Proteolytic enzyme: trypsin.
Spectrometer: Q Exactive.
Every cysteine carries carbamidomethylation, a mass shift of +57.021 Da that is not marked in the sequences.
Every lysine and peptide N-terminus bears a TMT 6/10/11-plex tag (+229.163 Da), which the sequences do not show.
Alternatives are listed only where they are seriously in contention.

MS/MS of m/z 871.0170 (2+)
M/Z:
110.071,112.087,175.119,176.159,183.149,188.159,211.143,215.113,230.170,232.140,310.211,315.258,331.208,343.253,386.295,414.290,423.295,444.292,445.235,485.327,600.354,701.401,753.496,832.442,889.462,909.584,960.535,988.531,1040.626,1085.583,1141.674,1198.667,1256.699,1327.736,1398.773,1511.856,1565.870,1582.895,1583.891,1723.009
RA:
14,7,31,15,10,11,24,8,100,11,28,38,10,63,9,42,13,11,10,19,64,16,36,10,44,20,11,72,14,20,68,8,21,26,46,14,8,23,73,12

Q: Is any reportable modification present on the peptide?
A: No reportable modification.

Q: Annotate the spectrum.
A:
y1 175.119
y2 232.140
y3 331.208
y4 444.292
y7 753.496
y9 909.584
y10 1040.626
y11 1141.674
y12 1256.699
y13 1327.736
y14 1398.773
b1 343.253
b2 414.290
b3 485.327
b4 600.354
b5 701.401
b6 832.442
b7 889.462
b8 988.531
b9 1085.583
b10 1198.667
y2-NH3 215.113
a1 315.258
a2 386.295
a8 960.535
int(PL-CO) 183.149
int(PL) 211.143
int(VPL) 310.211
int(PLVI) 423.295
Imm-R-NH3 112.087
whole tag 230.170

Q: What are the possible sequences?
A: LAADTMGVPLVIVGR (99%)

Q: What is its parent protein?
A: isocitrate lyase (NEMVEDRAFT_v1g179675, A7RM89), residues 203 to 217.